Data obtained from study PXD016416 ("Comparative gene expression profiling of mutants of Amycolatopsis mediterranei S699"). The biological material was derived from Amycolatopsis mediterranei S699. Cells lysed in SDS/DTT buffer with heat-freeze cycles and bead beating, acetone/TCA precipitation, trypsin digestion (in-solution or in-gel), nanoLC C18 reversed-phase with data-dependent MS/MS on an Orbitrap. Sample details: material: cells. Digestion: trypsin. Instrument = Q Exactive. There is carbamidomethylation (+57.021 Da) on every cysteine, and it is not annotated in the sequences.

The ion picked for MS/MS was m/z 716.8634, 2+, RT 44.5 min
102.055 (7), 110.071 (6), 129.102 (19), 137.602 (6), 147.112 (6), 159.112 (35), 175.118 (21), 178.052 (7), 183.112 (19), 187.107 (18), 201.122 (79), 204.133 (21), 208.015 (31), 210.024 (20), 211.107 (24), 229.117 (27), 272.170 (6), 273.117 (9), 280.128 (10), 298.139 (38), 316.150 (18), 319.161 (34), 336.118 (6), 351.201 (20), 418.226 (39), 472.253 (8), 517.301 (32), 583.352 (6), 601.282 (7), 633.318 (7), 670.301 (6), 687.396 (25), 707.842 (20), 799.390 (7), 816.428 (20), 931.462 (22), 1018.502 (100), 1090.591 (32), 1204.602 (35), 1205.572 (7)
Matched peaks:
y1 +K 147.11
y2 +G 204.13
y3 +D 319.16
y4 +V 418.23
y5 +V 517.30
y7 +GI 687.40
y9 +DE 931.46
y10 +S 1018.50
y12 +SV 1204.60
b2 +EV 229.12
b3 +S 316.15
y1-H2O 129.10
y2-NH3 187.11
b2-H2O 211.11
b3-H2O 298.14
a1 102.06
a2 201.12
Peptide: EVSVSDEGIVVDGK (firm)
Formula: C60H101N15O25
Error: +2.1 ppm
Matched intensity: 63%
Backbone bonds with an ion: 10 of 13
From protein: Glyceraldehyde-3-phosphate dehydrogenase (RAM_14220, A0A9R0NVE4)
Protein positions: 58-71
Residues the ladder does not order: E1-V2, D6-E7, G8-I9